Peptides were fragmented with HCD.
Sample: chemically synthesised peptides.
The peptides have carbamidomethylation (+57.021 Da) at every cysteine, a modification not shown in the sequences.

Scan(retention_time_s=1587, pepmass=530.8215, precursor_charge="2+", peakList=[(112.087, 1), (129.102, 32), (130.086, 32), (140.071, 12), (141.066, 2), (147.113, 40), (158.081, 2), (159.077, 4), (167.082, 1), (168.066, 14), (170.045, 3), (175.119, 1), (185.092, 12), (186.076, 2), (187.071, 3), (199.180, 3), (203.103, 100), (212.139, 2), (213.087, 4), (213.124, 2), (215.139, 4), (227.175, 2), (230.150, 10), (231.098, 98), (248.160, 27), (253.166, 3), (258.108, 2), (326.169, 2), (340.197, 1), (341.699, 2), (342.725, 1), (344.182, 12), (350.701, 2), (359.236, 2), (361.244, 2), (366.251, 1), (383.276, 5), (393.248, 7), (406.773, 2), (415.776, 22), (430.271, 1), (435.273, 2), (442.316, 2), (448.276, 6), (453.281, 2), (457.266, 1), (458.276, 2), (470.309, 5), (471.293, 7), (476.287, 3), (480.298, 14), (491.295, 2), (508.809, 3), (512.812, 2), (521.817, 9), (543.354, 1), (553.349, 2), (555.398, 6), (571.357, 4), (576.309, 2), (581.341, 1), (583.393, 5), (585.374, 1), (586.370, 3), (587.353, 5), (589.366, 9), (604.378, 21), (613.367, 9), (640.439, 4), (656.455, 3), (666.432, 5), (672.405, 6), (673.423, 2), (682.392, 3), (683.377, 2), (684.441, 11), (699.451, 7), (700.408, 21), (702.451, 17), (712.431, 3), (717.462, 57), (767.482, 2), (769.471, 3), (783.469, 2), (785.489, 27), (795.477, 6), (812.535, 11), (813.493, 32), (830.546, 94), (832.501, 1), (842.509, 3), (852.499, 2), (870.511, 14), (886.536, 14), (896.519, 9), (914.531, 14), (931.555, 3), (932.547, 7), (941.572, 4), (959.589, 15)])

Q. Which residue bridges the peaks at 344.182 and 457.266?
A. The spacing comes out at 113.084. That corresponds to leucine or isoleucine (L/I), residue mass 113.084.

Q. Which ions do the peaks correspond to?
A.
R-NH3 immonium: 112.09
y1-H2O: 129.10
y1-NH3: 130.09
y1: 147.11
int(II-CO): 199.18
a2: 203.10
b2-H2O: 213.09
int(LT): 215.14
int(II): 227.18
y2-H2O: 230.15
b2: 231.10
y2: 248.16
b3-H2O: 326.17
b6-H2O++: 341.70
b3: 344.18
b6++: 350.70
y6++: 359.24
y3: 361.24
int(IIR): 383.28
y7-H2O++: 406.77
y7++: 415.78
y4-H2O: 430.27
y4: 448.28
b4: 457.27
int(RSLT): 458.28
int(IIRS): 470.31
y8-H2O++: 471.29
y8++: 480.30
p-H2O++: 521.82
a5: 585.37
y5-H2O: 586.37
y5-NH3: 587.35
y5: 604.38
b5: 613.37
b6-H2O: 682.39
b6-NH3: 683.38
y6-H2O: 699.45
y6: 717.46
b7-H2O: 795.48
y7-H2O: 812.54
y7: 830.55
a8: 886.54
b8-H2O: 896.52
b8: 914.53
y8-H2O: 941.57
y8: 959.59

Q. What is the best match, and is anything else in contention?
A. {"TEIIRSLTK": "99%"}

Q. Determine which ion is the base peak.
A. The peak at m/z 203.103 is assigned to a2, which represents the first 2 residues (TE), charge 1+, minus CO.

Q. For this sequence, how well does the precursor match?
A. Calc. m/z 530.8217, error -0.3 ppm.

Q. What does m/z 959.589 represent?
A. The ion observed at m/z 959.589 is y8. It represents the last 8 residues (EIIRSLTK), charge 1+.

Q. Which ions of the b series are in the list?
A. b2, b3, b4, b5, b6 and b8.